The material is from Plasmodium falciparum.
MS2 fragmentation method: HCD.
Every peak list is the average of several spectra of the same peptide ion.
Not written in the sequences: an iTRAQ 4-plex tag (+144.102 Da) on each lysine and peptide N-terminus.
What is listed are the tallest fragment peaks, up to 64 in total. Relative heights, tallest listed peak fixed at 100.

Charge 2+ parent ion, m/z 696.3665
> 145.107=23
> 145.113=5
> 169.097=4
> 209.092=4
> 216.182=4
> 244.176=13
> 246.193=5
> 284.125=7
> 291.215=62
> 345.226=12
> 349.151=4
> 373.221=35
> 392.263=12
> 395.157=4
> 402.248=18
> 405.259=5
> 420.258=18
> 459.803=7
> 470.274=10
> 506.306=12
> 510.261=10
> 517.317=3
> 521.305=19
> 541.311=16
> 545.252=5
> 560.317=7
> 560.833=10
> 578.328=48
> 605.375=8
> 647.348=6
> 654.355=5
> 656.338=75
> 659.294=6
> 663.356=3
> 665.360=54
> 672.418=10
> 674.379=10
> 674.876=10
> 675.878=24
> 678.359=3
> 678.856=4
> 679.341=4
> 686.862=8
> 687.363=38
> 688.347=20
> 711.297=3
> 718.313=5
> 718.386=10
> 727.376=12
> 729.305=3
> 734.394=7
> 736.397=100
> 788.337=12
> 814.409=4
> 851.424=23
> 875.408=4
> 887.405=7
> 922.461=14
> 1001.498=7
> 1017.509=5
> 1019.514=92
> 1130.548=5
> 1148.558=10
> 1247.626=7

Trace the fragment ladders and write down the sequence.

At charge 2+, a precursor m/z of 696.3665 gives a neutral mass of 1390.718 Da.

y series, reading in from the C-terminus, initial value water plus a proton (19.018):
y1 291.215: +272.197 = K(+144.10)
y2 420.258: +129.043 = E
y3 521.305: +101.047 = T
y4 578.328: +57.023 = G
y5 665.360: +87.032 = S
y6 736.397: +71.037 = A
y7 851.424: +115.027 = D
y8 922.461: +71.037 = A
y9 1019.514: +97.053 = P
y10 1148.558: +129.044 = E
Gap between the last y ion and the whole peptide (MH+): 243.17 = V with the terminal +144.10

The b series is read from the N-terminus and starts from a proton (1.007):
b1 244.176: +243.169 = V with the terminal +144.10
b2 373.221: +129.045 = E
b3 470.274: +97.053 = P
b4 541.311: +71.037 = A
b5 656.338: +115.027 = D
b6 727.376: +71.038 = A
b7 814.409: +87.033 = S

The matching sequence is VEPADASGTEK, which has a calculated mass of 1390.718 Da.

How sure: high
Fragment assignments: {"whole tag": 145.107, "internal PA": 169.097, "a1": 216.182, "b1": 244.176, "internal PAD": 284.125, "y1": 291.215, "a2": 345.226, "b2": 373.221, "y2-H2O": 402.248, "y2": 420.258, "b3": 470.274, "y9++": 510.261, "y3": 521.305, "b4": 541.311, "y4-H2O": 560.317, "y4": 578.328, "y5-H2O": 647.348, "b5": 656.338, "y5": 665.360, "parent-H2O++": 687.363, "y6-H2O": 718.386, "b6": 727.376, "y6": 736.397, "b7": 814.409, "y7": 851.424, "y8": 922.461, "y9-H2O": 1001.498, "y9": 1019.514, "y10-H2O": 1130.548, "y10": 1148.558}